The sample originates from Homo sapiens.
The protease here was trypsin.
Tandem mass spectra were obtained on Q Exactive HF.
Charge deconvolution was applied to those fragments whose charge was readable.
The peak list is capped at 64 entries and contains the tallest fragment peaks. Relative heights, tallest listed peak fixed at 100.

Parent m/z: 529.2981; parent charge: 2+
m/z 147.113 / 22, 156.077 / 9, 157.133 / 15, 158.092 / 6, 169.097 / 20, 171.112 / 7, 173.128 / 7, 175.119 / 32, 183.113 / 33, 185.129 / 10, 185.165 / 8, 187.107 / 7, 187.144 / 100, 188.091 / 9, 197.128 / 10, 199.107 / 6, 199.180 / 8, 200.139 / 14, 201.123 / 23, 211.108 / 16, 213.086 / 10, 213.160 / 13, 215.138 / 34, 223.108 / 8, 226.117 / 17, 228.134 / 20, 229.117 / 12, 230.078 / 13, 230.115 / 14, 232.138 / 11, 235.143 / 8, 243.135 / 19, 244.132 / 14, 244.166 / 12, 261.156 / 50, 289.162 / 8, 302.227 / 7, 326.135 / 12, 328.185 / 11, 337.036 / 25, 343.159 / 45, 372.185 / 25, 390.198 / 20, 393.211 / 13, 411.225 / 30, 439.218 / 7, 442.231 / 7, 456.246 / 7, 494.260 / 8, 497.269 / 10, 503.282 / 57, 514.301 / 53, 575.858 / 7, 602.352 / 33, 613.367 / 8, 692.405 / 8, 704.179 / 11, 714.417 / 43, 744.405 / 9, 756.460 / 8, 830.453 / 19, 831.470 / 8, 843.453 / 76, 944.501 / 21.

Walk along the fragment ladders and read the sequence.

The 2+ precursor ion, m/z 529.2981, has neutral mass 1056.582 Da.

Take water plus a proton (19.018) as the start and read the y series from the C-terminus:
y1 147.113: +128.095 = K
y2 261.156: +114.043 = N
y3 390.198: +129.042 = E
y4 503.282: +113.084 = L/I
y5 602.352: +99.070 = V
y7 830.453: +228.101 = tentatively D + L/I, or E + V, or M + P, or N + N, order unknown
y8 944.501: +114.048 = N
From: last y ion; to: whole peptide (MH+); difference: 113.09 = L/I

From the N-terminus, the b series, with one proton (1.007) as its origin:
b2 228.134: +227.127 = tentatively A + R, or L/I + N, or Q + V, order unknown
b3 343.159: +115.025 = D
b4 456.246: +113.087 = L/I

The match is the peptide LNDLVLENK. Its calculated mass is 1056.582 Da. Caveat: nothing in these steps tells L from I.

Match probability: 99%
Fragment matches: 503.28 (y4) | 261.16 (y2) | 343.16 (b3) | 602.35 (y5) | 372.19 (y3-H2O) | 147.11 (y1) | 944.50 (y8) | 228.13 (b2) | 390.20 (y3) | 830.45 (y7) | 243.14 (y4-H2O²⁺) | 211.11 (b2-NH3) | 200.14 (a2) | 244.13 (y2-NH3) | 326.14 (b3-NH3) | 328.19 (internal DLV) | 442.23 (internal NDLV) | 456.25 (b4) | 439.22 (b4-NH3)